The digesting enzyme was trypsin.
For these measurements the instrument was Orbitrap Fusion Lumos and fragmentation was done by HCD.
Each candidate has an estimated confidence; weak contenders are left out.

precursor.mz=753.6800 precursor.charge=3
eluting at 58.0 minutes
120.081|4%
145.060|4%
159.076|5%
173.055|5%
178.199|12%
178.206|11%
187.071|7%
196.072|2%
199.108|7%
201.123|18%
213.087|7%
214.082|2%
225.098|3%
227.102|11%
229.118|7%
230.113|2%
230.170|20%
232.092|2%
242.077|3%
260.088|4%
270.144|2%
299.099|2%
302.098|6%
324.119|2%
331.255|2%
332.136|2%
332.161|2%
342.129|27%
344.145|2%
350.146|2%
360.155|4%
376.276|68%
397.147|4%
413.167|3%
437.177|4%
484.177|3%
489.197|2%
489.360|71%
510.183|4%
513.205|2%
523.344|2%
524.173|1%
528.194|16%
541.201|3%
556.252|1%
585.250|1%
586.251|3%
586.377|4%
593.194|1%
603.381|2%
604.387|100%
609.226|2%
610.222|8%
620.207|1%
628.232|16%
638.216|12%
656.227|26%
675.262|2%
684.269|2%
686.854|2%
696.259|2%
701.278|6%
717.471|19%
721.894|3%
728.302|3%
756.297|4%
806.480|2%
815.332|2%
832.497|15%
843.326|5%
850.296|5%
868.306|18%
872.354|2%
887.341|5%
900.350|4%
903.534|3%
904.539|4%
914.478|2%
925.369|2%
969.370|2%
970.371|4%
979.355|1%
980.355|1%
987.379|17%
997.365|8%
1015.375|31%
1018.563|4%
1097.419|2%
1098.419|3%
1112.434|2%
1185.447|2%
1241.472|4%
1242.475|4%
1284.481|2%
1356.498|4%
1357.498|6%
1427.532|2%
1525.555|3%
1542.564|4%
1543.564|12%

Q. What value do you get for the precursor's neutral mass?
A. Multiplying (m/z − 1.00728) by 3 gives a neutral mass of 2258.018 Da.

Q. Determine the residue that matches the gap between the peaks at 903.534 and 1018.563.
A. Measured gap 115.029 versus residue mass 115.027: a match to aspartate (D).

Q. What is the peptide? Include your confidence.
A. {"DGSGDSHPDFPEDADIDLK[+229.1629]": 0.99}

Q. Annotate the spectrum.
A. 376.276: y1+; 489.360: y2+; 604.387: y3+; 717.471: y4+; 832.497: y5+; 903.534: y6+; 1018.563: y7+; 173.055: b2+; 260.088: b3+; 656.227: b7+; 868.306: b9+; 1015.375: b10+; 1112.434: b11+; 1241.472: b12+; 1356.498: b13+; 1427.532: b14+; 1542.564: b15+; 586.377: y3-H2O+; 242.077: b3-H2O+; 299.099: b4-H2O+; 638.216: b7-H2O+; 850.296: b9-H2O+; 997.365: b10-H2O+; 145.060: a2+; 232.092: a3+; 628.232: a7+; 987.379: a10+; 159.076: internal DA-CO; 187.071: internal DA; 199.108: internal PE-CO; 201.123: internal DI-CO; 213.087: internal PD; 225.098: internal SH; 227.102: internal PE; 229.118: internal DI; 302.098: internal DAD; 324.119: internal PED-H2O; 342.129: internal PED; 344.145: internal DID; 350.146: internal HPD; 360.155: internal PDF; 397.147: internal GDSH; 413.167: internal PEDA; 437.177: internal DSHP; 489.197: internal DFPE; 528.194: internal PEDAD; 586.251: internal PDFPE; 701.278: internal PDFPED; 120.081: imm F; 230.170: whole tag; 1242.475: b12+ 13C

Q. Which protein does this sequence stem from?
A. Peptidyl-prolyl cis-trans isomerase D (Ppid, Q9CR16), residues 196 to 214.

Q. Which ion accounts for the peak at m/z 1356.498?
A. Ion b13+ is the peak at m/z 1356.498: the first 13 residues (DGSGDSHPDFPED), charge 1+.